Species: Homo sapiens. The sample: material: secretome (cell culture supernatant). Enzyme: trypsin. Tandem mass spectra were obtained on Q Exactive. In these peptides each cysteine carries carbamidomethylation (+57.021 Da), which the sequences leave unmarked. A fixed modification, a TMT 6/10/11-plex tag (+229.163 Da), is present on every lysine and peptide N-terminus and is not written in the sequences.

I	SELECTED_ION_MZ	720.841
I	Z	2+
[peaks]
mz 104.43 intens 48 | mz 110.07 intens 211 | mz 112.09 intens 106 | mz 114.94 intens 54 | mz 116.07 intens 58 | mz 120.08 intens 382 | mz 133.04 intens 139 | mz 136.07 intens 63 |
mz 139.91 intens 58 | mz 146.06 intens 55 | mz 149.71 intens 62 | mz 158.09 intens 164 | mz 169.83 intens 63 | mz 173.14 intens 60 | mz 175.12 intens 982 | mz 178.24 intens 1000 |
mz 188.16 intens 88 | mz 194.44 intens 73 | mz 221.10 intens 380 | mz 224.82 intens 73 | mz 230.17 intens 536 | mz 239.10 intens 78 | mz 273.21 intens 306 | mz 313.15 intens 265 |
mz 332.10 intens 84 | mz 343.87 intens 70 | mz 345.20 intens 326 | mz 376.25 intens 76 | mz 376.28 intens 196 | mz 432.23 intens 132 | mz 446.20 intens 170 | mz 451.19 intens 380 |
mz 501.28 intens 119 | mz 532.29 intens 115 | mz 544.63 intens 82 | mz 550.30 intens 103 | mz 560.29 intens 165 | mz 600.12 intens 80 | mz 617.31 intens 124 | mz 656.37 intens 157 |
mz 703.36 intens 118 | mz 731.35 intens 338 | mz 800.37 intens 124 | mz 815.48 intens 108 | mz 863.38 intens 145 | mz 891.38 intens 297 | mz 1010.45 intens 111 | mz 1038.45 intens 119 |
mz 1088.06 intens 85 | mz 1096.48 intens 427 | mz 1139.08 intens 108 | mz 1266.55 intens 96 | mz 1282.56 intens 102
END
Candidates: {"DSQGNCFIDR": "99%"}
Chemical formula: C56[13C]4H94N17[15N]O21S
Bonds covered: 8 of 9
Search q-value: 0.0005
From protein: BTB/POZ domain-containing protein KCTD21 (KCTD21, Q4G0X4)
Protein positions: 42-51
Taxon: Homo sapiens
Precursor neutral mass: 1439.667 Da
Order not shown by the fragments: I8-D9
Peak assignments:
mz,ion
175.12,y1
550.30,y4
1096.48,y9
345.20,b1
432.23,b2
560.29,b3
617.31,b4
731.35,b5
891.38,b6
1038.45,b7
863.38,y7-H2O
532.29,a3
703.36,a5
1010.45,a7
332.10,internal-GNC
112.09,imm R-NH3
120.08,imm F
133.04,imm C(cam)
230.17,cleaved tag